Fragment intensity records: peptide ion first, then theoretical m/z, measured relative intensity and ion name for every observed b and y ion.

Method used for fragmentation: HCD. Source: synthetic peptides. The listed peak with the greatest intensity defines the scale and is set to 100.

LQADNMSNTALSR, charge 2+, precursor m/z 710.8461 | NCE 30
    175.119:5 "y1"
    242.150:46 "b2"
    262.151:11 "y2"
    313.187:8 "b3"
    375.235:7 "y3"
    428.214:4 "b4"
    446.272:8 "y4"
    547.320:7 "y5"
    654.304:2 "y12 2+"
    661.363:13 "y6"
    673.297:3 "b6"
    748.395:51 "y7"
    879.435:19 "y8"
    993.478:27 "y9"
    1108.505:30 "y10"
    1179.542:100 "y11"

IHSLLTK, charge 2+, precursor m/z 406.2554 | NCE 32
    147.113:33 "y1"
    248.160:38 "y2"
    251.150:52 "b2"
    338.182:21 "b3"
    349.713:100 "y6 2+"
    361.245:15 "y3"
    451.266:21 "b4"
    474.329:7 "y4"
    561.361:50 "y5"
    564.350:6 "b5"
    698.420:13 "y6"

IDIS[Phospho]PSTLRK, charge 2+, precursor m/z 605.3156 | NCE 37
    147.113:9 "y1"
    229.118:42 "b2"
    303.214:7 "y2"
    351.219:13 "y6 2+"
    416.298:7 "y3"
    434.718:1 "y7 2+"
    517.346:17 "y4"
    548.774:1 "y9 2+"
    604.378:33 "y5"
    701.430:100 "y6"
    868.429:4 "y7"
    1096.540:2 "y9"

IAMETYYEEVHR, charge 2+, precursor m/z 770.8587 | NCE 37
    175.119:63 "y1"
    185.128:86 "b2"
    312.178:29 "y2"
    316.169:9 "b3"
    411.246:33 "y3"
    445.212:3 "b4"
    498.233:4 "y7 2+"
    540.289:38 "y4"
    613.278:3 "y9 2+"
    669.331:51 "y5"
    832.395:100 "y6"
    995.458:78 "y7"
    1096.506:95 "y8"
    1225.548:58 "y9"
    1356.589:34 "y10"
    1427.626:17 "y11"

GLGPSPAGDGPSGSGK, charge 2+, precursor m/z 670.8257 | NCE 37
    147.113:4 "y1"
    171.113:18 "b2"
    204.134:14 "y2"
    228.134:9 "b3"
    291.166:11 "y3"
    325.187:3 "b4"
    348.188:17 "y4"
    412.219:6 "b5"
    435.220:5 "y5"
    465.220:100 "y11 2+"
    508.736:8 "y12 2+"
    532.273:24 "y6"
    557.262:5 "y13 2+"
    585.773:4 "y14 2+"
    589.294:89 "y7"
    704.321:14 "y8"
    761.342:65 "y9"
    832.380:41 "y10"
    929.432:96 "y11"
    1016.464:25 "y12"
    1113.517:5 "y13"
    1170.539:6 "y14"

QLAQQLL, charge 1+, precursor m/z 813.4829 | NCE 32
    132.102:16 "y1"
    242.150:58 "b2"
    245.186:14 "y2"
    313.187:100 "b3"
    441.246:80 "b4"
    569.304:24 "b5"
    682.388:16 "b6"